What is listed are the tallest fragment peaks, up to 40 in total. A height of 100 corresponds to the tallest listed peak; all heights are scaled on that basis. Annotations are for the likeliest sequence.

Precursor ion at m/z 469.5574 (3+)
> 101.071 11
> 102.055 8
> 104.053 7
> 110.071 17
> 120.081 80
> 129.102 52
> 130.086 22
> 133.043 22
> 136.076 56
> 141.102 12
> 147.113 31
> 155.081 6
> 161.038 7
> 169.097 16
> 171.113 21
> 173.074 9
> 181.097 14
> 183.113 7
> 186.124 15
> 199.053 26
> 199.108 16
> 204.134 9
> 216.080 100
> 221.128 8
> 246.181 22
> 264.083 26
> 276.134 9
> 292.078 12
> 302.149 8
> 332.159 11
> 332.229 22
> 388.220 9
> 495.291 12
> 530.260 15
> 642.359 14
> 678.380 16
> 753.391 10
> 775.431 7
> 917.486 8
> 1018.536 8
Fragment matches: y1 +K at 147.113; y2 +K[Carbamidomethyl] at 332.229; y3 +Y at 495.291; y4 +F at 642.359; y6 +FQ at 917.486; y7 +T at 1018.536; b2 +C[Carbamidomethyl]M at 292.078; y1-H2O at 129.102; y1-NH3 at 130.086; y5-NH3 at 753.391; a1 at 133.043; a2 at 264.083; int(PT-CO) at 171.113; int(PT-H2O) at 181.097; int(PT) at 199.108; int(FQ) at 276.134; imm(Q) at 101.071; imm(M) at 104.053; imm(F) at 120.081; imm(Y) at 136.076
Candidates, best first:
- C[Carbamidomethyl]MPTFQFYK[Carbamidomethyl]K, likely

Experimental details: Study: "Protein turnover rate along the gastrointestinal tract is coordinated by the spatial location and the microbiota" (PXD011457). The biological source of the sample is Mus musculus. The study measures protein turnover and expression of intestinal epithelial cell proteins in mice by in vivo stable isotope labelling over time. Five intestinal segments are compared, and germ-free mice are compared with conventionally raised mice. Experimental condition: fraction: SAX fraction pH 3. The protein sample was treated with trypsin for digestion. Fragmented using HCD.